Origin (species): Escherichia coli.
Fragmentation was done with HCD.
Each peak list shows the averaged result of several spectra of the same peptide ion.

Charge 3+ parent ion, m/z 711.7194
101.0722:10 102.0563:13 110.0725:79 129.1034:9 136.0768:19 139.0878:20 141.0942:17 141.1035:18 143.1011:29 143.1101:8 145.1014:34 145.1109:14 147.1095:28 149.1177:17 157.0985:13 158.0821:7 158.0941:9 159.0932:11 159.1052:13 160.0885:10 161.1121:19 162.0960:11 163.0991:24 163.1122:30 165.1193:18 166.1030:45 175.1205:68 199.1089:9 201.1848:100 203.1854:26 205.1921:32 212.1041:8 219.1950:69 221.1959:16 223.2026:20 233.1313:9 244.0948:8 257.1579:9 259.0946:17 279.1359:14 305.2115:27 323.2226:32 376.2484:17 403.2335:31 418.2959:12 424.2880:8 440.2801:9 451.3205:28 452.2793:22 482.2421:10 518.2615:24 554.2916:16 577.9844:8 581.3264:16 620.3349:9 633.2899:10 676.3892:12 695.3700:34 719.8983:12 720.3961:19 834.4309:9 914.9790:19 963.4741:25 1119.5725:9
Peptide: (+304.21)-FENPYLK(+304.21)DDVER
How sure: 0.99
PTMs: an iTRAQ 8-plex tag on the N-terminus and an iTRAQ 8-plex tag on K7
Chemical formula: C82[13C]14H149N23[15N]2O29
Monoisotopic mass: 2132.1363 Da
Explained intensity: 23%
Backbone bonds with an ion: 7 of 11
Explained peaks: y1 (175.1205), b3 (695.3700), y3 (403.2335), whole tag (305.2115), y4 (518.2615), b1 (452.2793), y9²⁺ iso1 (720.3961), Y immonium (136.0768), b2 (581.3264), E immonium (102.0563), y9²⁺ (719.8983), y5 (633.2899), y1-NH3 (158.0941), a1 (424.2880)